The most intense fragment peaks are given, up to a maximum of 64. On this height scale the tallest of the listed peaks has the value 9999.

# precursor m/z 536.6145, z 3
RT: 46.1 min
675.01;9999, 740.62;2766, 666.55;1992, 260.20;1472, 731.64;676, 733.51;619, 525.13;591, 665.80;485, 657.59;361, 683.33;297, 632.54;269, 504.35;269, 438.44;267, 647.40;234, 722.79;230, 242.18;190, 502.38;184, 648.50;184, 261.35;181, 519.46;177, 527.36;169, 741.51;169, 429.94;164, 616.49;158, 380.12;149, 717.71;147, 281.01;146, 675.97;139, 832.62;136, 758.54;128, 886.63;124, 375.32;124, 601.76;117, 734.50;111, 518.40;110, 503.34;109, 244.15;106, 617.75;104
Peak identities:
260.20	y(2) +LK
504.35	y(4) +ED
632.54	y(5) +Q
733.51	y(6) +T
683.33	y(11)^2
740.62	y(12)^2 +D
647.40	b(5)
438.44	b(7)^2 +EV
675.01	b(11)^2
734.50	y(6) isotope
Potential peptides: {"KDQFKEVTQEDLK": 0.99}
Calculated monoisotopic mass: 1606.8203 Da
Intensity explained: 68%
Bonds covered: 7 of 12
Protein match: Alkyl hydroperoxide reductase C (ahpC, P0A0B5)
Stretches of unproven order: Q3-K5, E6-V7, E10-D11, L12-K13

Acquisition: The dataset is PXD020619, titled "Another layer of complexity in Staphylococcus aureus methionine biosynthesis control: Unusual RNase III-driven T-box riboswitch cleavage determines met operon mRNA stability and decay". organism=Staphylococcus aureus subsp. aureus str. Newman. Proteolysis was carried out with trypsin. Precursor fragmentation: CID. Fragment tolerance: 0.5 m/z.